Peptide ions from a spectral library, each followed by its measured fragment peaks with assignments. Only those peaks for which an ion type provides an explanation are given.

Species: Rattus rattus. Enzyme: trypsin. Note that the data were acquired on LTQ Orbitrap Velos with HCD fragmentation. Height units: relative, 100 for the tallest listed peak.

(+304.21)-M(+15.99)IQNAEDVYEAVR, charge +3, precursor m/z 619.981
101.0709 8 immonium Q
102.0549 6 immonium E
136.0755 29 immonium Y
158.0924 14 y1-NH3
175.1187 35 y1
186.0873 6 internal-NA
201.0867 8 internal-AE
245.0769 5 internal-ED
257.1601 8 y2-NH3
265.1173 7 internal-YE-CO
293.1129 19 internal-YE
305.2100 15 tag ion
345.2237 21 y3
364.1496 14 internal-YEA
452.2442 100 b1
474.2657 13 y4
501.3302 6 b2-CH4SO
537.3335 6 a2
565.3277 16 b2
637.3289 29 y5
693.3847 8 b3
736.3981 18 y6
743.4291 6 b4-CH4SO
807.4256 6 b4
851.4257 12 y7
980.4672 7 y8
1122.5406 10 b7
1221.6003 6 b8
Probability: 0.99

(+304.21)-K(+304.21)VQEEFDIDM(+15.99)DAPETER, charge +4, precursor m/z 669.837
175.1192 18 y1
199.1075 4 internal-PE-CO
227.1030 7 internal-PE
263.0700 18 internal-DM(+15.99)
316.1564 20 y5++
369.2576 25 b1++
378.0970 11 internal-DM(+15.99)D
405.2096 17 y3
418.7919 22 b2++
482.8211 22 b3++
534.2523 11 y4
547.3420 18 b4++
611.8633 31 b5++
614.2813 6 y5-NH3
631.3054 100 y5
685.3970 11 b6++
702.3418 22 y6
733.9056 4 b7-H2O++
734.4060 4 b7-NH3++
737.5073 7 b1
742.9116 90 b7++
799.4525 5 b8++
817.3685 14 y7
856.9665 17 b9++
Probability: 0.99